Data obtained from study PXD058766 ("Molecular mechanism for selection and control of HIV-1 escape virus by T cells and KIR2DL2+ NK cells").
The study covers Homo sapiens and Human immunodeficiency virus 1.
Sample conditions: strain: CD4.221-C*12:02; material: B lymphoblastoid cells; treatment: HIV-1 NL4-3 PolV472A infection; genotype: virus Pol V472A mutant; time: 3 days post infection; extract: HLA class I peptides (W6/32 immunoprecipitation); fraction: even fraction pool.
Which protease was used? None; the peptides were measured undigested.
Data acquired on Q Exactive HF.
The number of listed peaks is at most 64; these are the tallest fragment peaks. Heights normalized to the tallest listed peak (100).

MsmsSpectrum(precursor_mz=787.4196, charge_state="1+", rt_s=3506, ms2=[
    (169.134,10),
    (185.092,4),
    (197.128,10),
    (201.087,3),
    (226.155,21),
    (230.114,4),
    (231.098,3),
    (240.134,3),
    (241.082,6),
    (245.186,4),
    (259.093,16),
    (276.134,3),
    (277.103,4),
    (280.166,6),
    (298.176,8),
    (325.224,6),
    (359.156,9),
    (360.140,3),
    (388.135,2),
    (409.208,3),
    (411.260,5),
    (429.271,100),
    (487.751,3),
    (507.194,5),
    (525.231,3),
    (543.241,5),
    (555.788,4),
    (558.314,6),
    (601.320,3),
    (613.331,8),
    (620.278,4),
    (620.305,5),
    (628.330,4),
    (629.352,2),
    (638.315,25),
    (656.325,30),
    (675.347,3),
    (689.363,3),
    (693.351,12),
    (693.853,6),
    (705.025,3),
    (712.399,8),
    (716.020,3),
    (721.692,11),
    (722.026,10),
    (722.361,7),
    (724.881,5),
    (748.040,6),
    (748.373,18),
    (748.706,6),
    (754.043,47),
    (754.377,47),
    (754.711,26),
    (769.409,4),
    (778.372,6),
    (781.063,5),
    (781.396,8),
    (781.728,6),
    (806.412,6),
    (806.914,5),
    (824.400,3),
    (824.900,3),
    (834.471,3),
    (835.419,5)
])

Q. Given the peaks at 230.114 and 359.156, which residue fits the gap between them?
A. They sit 129.042 apart, and that matches glutamate (E) (residue mass 129.043).

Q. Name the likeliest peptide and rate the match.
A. SAAEPSIL
ID confidence: 98%

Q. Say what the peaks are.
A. 245.19 = y2, 429.27 = y4, 558.31 = y5, 629.35 = y6, 230.11 = b3, 359.16 = b4, 543.24 = b6, 656.33 = b7, 411.26 = y4-18, 525.23 = b6-18, 638.32 = b7-18, 628.33 = a7, 769.41 = parent-18, 280.17 = internal PSI-18, 298.18 = internal PSI

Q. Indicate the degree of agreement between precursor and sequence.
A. The theoretical value, m/z 787.4196, yields a relative error of 0.0 ppm.

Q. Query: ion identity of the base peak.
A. m/z 429.271: y4, the last 4 residues (PSIL), charge 1+.

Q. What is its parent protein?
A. E3 ubiquitin-protein ligase MYCBP2 (MYCBP2, O75592, Homo sapiens), residues 3356 to 3363.